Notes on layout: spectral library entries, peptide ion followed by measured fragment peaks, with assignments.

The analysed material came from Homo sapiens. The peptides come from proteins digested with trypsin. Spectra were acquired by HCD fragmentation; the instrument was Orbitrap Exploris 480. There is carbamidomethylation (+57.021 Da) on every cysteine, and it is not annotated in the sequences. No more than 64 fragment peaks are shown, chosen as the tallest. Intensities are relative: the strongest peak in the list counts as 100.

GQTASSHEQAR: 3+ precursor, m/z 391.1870
x 129.067, h 4
x 129.103, h 3
x 136.076, h 2
x 141.067, h 2
x 145.098, h 5
x 149.009, h 3
x 149.024, h 100
x 158.965, h 7
x 167.034, h 23
x 169.061, h 6, label b(2)-17
x 169.681, h 2
x 173.093, h 4
x 175.120, h 3, label y(1)
x 186.088, h 7, label b(2)
x 200.892, h 2
x 218.903, h 4
x 224.106, h 2
x 225.100, h 2
x 266.122, h 2
x 276.983, h 2
x 294.883, h 2
x 312.888, h 2
x 320.663, h 9, label y(5)^2
x 364.176, h 4, label y(6)^2
x 370.170, h 2
x 373.833, h 3
x 374.213, h 5, label y(3)
x 379.512, h 2
x 379.839, h 2
x 398.695, h 3, label y(7)-18^2
x 407.694, h 7, label y(7)^2
x 443.211, h 7, label y(8)^2
x 484.733, h 2, label y(9)-18^2
x 485.237, h 3, label y(9)-18^2 iso1
x 491.249, h 2
x 493.741, h 4, label y(9)^2
x 503.255, h 10, label y(4)
x 504.264, h 3
x 541.256, h 2
x 549.253, h 3, label y(10)-17^2
x 640.318, h 7, label y(5)
x 727.354, h 5, label y(6)
x 814.380, h 7, label y(7)
Assignment confidence: 99%